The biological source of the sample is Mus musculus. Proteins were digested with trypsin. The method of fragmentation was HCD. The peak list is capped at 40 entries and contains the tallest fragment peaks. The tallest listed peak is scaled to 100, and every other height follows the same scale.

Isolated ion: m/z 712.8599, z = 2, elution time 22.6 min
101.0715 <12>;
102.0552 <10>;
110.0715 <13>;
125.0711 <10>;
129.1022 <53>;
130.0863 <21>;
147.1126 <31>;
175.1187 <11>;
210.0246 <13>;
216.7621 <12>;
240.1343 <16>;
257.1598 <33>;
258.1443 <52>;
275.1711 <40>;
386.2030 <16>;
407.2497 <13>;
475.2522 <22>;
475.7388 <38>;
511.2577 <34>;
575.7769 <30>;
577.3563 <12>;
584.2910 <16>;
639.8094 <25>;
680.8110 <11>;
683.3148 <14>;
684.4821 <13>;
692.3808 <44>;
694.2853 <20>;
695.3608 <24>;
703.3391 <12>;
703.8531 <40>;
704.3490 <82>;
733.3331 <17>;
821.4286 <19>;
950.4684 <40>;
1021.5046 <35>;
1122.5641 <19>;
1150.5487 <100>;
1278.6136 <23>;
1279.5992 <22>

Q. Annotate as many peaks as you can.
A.
- 147.1126: y1
- 275.1711: y2
- 475.2522: y4
- 733.3331: y6
- 407.2497: b3
- 577.3563: b5
- 692.3808: b6
- 821.4286: b7
- 950.4684: b8
- 475.7388: b8++
- 1021.5046: b9
- 511.2577: b9++
- 1150.5487: b10
- 575.7769: b10++
- 1278.6136: b11
- 639.8094: b11++
- 129.1022: y1-H2O
- 130.0863: y1-NH3
- 257.1598: y2-H2O
- 258.1443: y2-NH3
- 386.2030: y3-H2O
- 703.8531: prec-H2O++
- 704.3490: prec-NH3++
- 101.0715: Q immonium
- 102.0552: E immonium
- 110.0715: H immonium

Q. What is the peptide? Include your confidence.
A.
1. RLHGLDEEAEQK (confidence 99%)

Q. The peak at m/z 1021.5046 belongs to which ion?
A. m/z 1021.5046 is due to b9, that is, the first 9 residues (RLHGLDEEA), charge 1+.

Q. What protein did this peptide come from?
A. DNA replication licensing factor MCM4 (Mcm4, P49717), residues 427 to 438.